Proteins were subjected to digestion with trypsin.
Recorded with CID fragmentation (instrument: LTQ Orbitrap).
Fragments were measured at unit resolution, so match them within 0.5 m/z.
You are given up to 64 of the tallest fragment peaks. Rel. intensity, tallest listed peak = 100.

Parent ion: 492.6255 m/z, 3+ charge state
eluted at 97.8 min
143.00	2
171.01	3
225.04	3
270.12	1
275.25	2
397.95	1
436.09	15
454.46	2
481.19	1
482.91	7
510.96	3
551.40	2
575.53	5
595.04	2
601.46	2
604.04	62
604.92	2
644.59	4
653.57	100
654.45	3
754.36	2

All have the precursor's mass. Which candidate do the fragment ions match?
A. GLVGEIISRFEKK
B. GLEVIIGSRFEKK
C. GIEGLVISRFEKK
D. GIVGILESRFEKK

A

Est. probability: 99%
Ion assignments:
m/z 275.25: y2
m/z 510.96: y8^2+
m/z 575.53: y9^2+
m/z 604.04: y10^2+
m/z 653.57: y11^2+
m/z 436.09: y11^3+
m/z 171.01: b2
m/z 270.12: b3
m/z 601.46: b11^2+
m/z 595.04: y10-18^2+
m/z 644.59: y11-18^2+